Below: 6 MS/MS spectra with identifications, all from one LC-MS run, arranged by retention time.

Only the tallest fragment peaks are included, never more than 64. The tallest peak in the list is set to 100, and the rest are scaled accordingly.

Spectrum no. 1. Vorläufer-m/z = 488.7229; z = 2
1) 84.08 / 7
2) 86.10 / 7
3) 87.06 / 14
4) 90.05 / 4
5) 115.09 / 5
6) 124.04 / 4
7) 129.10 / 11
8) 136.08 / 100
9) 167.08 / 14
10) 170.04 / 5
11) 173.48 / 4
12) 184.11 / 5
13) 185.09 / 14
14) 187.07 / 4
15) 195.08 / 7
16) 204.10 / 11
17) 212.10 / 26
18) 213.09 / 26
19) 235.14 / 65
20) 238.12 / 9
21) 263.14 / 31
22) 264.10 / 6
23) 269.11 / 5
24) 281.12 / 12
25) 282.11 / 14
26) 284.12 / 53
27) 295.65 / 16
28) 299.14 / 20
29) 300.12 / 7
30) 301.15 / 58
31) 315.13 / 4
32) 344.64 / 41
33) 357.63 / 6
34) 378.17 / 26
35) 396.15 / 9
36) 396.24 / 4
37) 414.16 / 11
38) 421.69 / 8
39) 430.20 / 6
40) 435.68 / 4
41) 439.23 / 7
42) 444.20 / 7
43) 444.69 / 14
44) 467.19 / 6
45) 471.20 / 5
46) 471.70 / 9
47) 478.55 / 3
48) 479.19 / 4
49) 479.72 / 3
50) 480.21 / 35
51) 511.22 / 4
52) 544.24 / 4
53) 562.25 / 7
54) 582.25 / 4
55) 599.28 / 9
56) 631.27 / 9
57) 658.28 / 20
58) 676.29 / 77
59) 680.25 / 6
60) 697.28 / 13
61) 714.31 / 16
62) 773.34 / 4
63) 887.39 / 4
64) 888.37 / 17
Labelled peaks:
- 136.08: imm. Y
- 676.29: b6
- 235.14: a2
- 301.15: y3
- 284.12: y3-NH3
- 480.21: p-NH3^2
- 263.14: b2
- 212.10: int(NP)
- 213.09: int(DP)
- 378.17: b3
- 299.14: int(PSN)
- 658.28: b6-H2O
- 714.31: y7
- 185.09: int(PS)
- 87.06: imm. N
- 167.08: int(PS-H2O)
- 282.11: int(DPS-H2O)
- 697.28: y7-NH3
- 281.12: int(PSN-H2O)
- 414.16: int(DPSN)
- 204.10: y2
- 599.28: y6
- 300.12: int(DPS)
- 562.25: b5
- 184.11: int(NP-CO)
- 887.39: b8
- 90.05: y1
- 773.34: b7
- 544.24: b5-H2O
- 582.25: y6-NH3
- 187.07: y2-NH3
- 479.72: p-H2O^2
Interpretation: YVDPSNPNA - very strong
Stretches of unproven order: Y1-V2, P4-S5

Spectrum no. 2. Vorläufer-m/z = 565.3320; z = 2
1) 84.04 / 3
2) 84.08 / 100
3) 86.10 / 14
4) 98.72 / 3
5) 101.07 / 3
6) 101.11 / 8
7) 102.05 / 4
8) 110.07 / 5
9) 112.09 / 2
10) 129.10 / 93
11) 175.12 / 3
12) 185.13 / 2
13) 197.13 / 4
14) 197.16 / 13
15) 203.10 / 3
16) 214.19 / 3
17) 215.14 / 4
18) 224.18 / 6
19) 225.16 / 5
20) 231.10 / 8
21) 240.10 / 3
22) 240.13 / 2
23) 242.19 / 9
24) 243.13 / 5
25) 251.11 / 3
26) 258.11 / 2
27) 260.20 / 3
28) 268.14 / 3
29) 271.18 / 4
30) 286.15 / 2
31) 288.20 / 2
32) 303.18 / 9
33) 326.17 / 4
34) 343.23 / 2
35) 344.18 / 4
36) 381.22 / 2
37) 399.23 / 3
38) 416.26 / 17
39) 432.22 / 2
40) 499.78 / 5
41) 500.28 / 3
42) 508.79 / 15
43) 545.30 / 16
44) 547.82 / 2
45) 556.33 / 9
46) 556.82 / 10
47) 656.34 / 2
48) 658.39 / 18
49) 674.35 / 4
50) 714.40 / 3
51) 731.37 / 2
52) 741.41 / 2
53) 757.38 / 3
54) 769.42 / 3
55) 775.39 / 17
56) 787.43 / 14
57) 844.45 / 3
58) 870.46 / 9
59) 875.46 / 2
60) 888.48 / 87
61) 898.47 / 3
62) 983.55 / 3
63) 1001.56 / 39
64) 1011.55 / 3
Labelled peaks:
- 84.08: imm. K-NH3
- 888.48: y7
- 1001.56: y8
- 658.39: y5
- 416.26: y3
- 545.30: y4
- 787.43: y6
- 86.10: imm. L/I
- 556.82: p-NH3^2
- 556.33: p-H2O^2
- 870.46: y7-H2O
- 242.19: b2
- 231.10: int(TE)
- 101.11: a1
- 224.18: b2-H2O
- 499.78: b8^2
- 225.16: b2-NH3
- 243.13: int(EL)
- 215.14: int(LT)
- 344.18: int(LTE)
- 197.13: int(LT-H2O)
- 326.17: int(LTE-H2O)
- 271.18: y2-NH3
- 102.05: imm. E
- 240.10: int(EQ-H2O)
- 769.42: y6-H2O
- 84.04: imm. E-H2O
- 983.55: y8-H2O
- 399.23: y3-NH3
- 203.10: int(TE-CO)
- 101.07: imm. Q
- 214.19: a2
- 714.40: b6
- 112.09: imm. R-NH3
- 288.20: y2
- 258.11: int(EQ)
- 343.23: b3
Interpretation: KLTELEQRI - very strong
Stretches of unproven order: none

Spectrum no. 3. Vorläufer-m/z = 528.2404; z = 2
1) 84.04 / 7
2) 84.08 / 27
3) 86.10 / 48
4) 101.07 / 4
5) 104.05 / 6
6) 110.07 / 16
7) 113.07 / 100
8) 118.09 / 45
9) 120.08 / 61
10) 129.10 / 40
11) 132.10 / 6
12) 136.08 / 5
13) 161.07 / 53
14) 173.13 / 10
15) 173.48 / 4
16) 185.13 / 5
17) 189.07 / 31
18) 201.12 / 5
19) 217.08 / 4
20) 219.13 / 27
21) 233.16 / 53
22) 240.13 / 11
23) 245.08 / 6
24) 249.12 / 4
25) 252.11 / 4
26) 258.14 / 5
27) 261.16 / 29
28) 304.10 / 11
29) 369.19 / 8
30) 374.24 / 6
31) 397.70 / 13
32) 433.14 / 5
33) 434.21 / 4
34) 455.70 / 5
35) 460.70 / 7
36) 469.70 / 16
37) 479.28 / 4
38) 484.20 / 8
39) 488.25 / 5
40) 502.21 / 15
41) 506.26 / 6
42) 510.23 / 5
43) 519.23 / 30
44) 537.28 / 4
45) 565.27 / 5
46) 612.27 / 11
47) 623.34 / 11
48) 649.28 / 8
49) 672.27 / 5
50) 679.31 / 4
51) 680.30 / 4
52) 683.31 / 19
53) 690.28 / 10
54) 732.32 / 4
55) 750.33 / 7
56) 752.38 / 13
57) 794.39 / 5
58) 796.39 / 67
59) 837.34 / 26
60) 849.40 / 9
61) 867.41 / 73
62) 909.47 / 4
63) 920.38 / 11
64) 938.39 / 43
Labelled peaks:
- 867.41: y7
- 120.08: imm. F
- 161.07: a2
- 118.09: y1
- 938.39: b8
- 189.07: b2
- 519.23: p-H2O^2
- 219.13: y2
- 84.08: imm. K-NH3
- 837.34: b7
- 469.70: b8^2
- 502.21: int(DEKE)
- 752.38: y6
- 920.38: b8-H2O
- 240.13: int(EK-H2O)
- 623.34: y5
- 304.10: b3
- 690.28: b6
- 849.40: y7-H2O
- 460.70: b8-H2O^2
- 84.04: imm. E-H2O
- 104.05: imm. M
- 245.08: int(DE)
- 506.26: int(KEFT)
- 433.14: b4
- 201.12: y2-H2O
- 672.27: b6-H2O
- 258.14: int(EK)
- 434.21: y7^2
- 249.12: int(FT)
- 217.08: int(DE-CO)
Interpretation: GMDEKEFTV - very strong
Stretches of unproven order: G1-M2, K5-E6
Another precursor seems to contribute: FILANEHNV (2+), giving b2 261.16, y3 369.19, b3 374.24, y5 612.27, y6 683.31, y7 796.39, y8 909.47

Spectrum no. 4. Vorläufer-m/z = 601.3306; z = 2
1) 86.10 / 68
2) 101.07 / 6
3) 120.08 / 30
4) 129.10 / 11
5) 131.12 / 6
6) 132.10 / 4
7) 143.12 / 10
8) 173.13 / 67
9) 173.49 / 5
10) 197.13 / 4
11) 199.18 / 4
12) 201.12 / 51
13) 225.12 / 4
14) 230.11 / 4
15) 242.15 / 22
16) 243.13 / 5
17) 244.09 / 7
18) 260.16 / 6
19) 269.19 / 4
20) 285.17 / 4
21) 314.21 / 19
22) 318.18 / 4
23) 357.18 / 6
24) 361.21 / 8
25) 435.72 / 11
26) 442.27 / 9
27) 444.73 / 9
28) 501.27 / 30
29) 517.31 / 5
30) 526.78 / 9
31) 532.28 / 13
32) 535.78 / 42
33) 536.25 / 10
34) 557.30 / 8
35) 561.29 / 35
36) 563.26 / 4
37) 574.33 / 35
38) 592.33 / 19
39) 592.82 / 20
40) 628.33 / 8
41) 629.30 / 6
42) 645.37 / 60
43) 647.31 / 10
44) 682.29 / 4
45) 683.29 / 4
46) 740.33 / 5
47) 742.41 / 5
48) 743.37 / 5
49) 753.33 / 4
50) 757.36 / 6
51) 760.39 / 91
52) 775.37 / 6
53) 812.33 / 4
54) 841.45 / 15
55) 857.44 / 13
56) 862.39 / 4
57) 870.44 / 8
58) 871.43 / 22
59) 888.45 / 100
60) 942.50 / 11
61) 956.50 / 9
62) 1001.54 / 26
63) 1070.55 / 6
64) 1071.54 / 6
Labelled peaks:
- 888.45: y8
- 760.39: y7
- 86.10: imm. L/I
- 173.13: a2
- 645.37: y6
- 201.12: b2
- 535.78: b10^2
- 574.33: y5
- 501.27: y9^2
- 1001.54: y9
- 242.15: y2-H2O
- 871.43: y8-NH3
- 592.82: p-NH3^2
- 314.21: b3
- 592.33: p-H2O^2
- 841.45: b8
- 435.72: y8-H2O^2
- 942.50: b9
- 444.73: y8^2
- 442.27: b4
- 526.78: b10-H2O^2
- 557.30: b5
- 361.21: y3
- 628.33: b6
- 870.44: y8-H2O
- 244.09: int(QD)
- 260.16: y2
- 357.18: int(IQD)
- 101.07: imm. Q
- 1070.55: b10
- 517.31: y4
- 243.13: y2-NH3
- 743.37: y7-NH3
- 230.11: int(TQ)
- 285.17: int(AGR)
- 132.10: y1
Interpretation: SLIQDAGRTQI - very strong
Stretches of unproven order: S1-L2

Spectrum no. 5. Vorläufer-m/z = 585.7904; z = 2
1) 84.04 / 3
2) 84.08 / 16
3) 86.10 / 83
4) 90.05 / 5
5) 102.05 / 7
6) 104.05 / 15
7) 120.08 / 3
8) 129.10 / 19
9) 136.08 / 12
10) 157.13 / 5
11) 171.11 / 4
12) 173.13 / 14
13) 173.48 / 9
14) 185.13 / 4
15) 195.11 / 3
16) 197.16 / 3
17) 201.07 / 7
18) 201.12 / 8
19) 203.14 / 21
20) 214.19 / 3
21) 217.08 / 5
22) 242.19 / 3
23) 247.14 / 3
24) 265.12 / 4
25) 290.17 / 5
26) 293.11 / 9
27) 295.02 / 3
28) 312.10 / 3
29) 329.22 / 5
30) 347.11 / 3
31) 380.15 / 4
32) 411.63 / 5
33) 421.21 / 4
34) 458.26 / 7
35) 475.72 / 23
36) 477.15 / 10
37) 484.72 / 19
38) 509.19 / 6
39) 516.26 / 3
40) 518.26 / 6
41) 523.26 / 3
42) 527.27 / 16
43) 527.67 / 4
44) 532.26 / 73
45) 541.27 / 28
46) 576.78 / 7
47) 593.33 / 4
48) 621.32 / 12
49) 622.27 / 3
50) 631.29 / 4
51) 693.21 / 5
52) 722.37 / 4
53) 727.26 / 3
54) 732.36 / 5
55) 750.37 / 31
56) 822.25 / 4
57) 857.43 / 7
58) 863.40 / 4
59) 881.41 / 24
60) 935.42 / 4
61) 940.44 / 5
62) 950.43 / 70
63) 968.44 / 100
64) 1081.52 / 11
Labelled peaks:
- 968.44: b8
- 86.10: imm. L/I
- 532.26: b9-H2O^2
- 950.43: b8-H2O
- 750.37: b6
- 541.27: b9^2
- 881.41: b7
- 475.72: b8-H2O^2
- 203.14: y2
- 484.72: b8^2
- 84.08: imm. K-NH3
- 104.05: imm. M
- 173.13: int(LS-CO)
- 136.08: imm. Y
- 621.32: b5
- 1081.52: b9
- 293.11: int(EY)
- 201.12: int(LS)
- 576.78: p-H2O^2
- 458.26: b4
- 102.05: imm. E
- 509.19: int(SEYE)
- 217.08: int(SE)
- 290.17: y3
- 940.44: a8
- 329.22: b3
- 90.05: y1
- 732.36: b6-H2O
- 185.13: y2-H2O
- 421.21: y4
- 265.12: int(EY-CO)
- 593.33: a5
- 380.15: int(SEY)
- 863.40: b7-H2O
- 722.37: a6
- 214.19: a2
- 242.19: b2
- 84.04: imm. E-H2O
Interpretation: KLSEYEMSIA - very strong
Stretches of unproven order: K1-L2

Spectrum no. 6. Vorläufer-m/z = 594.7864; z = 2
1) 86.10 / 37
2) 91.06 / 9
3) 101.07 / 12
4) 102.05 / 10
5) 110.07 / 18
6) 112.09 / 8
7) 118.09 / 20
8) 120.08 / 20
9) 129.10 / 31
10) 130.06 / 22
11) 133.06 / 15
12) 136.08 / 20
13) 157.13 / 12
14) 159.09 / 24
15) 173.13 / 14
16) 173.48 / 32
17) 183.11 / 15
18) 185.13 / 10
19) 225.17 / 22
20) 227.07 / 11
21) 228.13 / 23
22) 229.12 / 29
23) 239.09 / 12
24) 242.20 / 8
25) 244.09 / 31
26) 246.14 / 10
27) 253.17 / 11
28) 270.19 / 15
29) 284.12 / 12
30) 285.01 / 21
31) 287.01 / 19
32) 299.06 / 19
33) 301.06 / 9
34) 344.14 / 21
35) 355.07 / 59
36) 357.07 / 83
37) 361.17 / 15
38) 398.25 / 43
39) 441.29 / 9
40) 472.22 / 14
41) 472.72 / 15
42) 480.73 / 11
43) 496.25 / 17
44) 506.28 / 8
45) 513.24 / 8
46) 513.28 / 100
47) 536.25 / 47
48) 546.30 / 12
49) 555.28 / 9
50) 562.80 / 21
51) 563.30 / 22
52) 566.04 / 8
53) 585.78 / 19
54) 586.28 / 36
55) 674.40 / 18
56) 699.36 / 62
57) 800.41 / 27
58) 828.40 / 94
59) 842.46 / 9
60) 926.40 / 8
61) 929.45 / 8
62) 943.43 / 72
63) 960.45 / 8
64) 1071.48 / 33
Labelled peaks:
- 513.28: b4
- 828.40: b6
- 943.43: b7
- 699.36: b5
- 536.25: b8^2
- 398.25: b3
- 86.10: imm. L/I
- 586.28: p-NH3^2
- 1071.48: b8
- 244.09: int(QD)
- 229.12: y2-NH3
- 800.41: a6
- 159.09: imm. W
- 228.13: y2-H2O
- 344.14: y3-NH3
- 118.09: y1
- 585.78: p-H2O^2
- 496.25: b4-NH3
- 361.17: y3
- 270.19: b2
- 472.72: b7^2 M+1
- 472.22: b7^2
- 101.07: imm. Q
- 253.17: b2-NH3
- 102.05: imm. E
- 246.14: y2
- 242.20: a2
- 926.40: b7-NH3
- 112.09: imm. R-NH3
Interpretation: RLQDWEDQV - very strong
Stretches of unproven order: R1-L2

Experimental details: The sample was obtained from Homo sapiens. Recorded for this sample: run type: fraction series; strain: SK-N-MC expressing HLA-A*02:01; material: cells; health: Ewing sarcoma; treatment: interferon gamma; dose: 100 IU/mL; time: 24 h; extract: HLA class I peptides (bb7.2 immunoprecipitation); fraction: 8. The samples were not digested with a protease. Which instrument and fragmentation? Orbitrap Fusion and HCD.